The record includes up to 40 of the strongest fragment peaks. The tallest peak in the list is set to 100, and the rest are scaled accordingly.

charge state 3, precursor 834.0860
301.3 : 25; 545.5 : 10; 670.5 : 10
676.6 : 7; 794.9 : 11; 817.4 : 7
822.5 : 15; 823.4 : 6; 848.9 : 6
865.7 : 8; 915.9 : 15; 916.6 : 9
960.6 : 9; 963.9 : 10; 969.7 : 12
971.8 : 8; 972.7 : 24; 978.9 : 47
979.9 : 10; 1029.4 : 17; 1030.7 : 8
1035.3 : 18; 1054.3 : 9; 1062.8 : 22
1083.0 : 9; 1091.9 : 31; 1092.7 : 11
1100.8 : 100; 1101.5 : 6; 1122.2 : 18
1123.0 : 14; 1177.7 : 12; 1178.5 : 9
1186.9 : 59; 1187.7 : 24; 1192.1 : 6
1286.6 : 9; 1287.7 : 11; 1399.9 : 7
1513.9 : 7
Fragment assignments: 301.3: y3 +PGK, 545.5: y5 +LM, 865.7: y16^2, 915.9: y17^2 +T, 972.7: y18^2 +L, 1029.4: y19^2 +I, 1122.2: y21^2 +GE, 1186.9: y22^2 +E, 670.5: b6, 1030.7: b10, 848.9: b15^2, 978.9: b18^2 +GSD, 1035.3: b19^2 +L, 1100.8: b20^2 +M, 676.6: y12-H2O^2, 963.9: y18-H2O^2, 969.7: b18-H2O^2, 1091.9: b20-H2O^2, 1177.7: b22^2 or y22-H2O^2
ID: KEGEILTSATTFRFDGSDLMPGK
Probability: 99%
Modifications: none | Monoisotopic mass: 2499.2315 Da | Mass error: +1.9 ppm | Matched intensity: 67% | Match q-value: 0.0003 | Neutral mass: 2499.236 Da

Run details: Bacteroids purified from nodules, proteins acetone-precipitated, reduced, alkylated, digested with trypsin/Lys-C, spiked with Hi3 Phos B standard; nanoACQUITY UPLC 100 min gradient, LTQ-Orbitrap. Recorded for this sample: material: root nodule bacteroids. Enzyme: trypsin. The fragmentation method was CID, and the measurements were made on LTQ Orbitrap. Expect fragment mass errors of up to 0.5 m/z.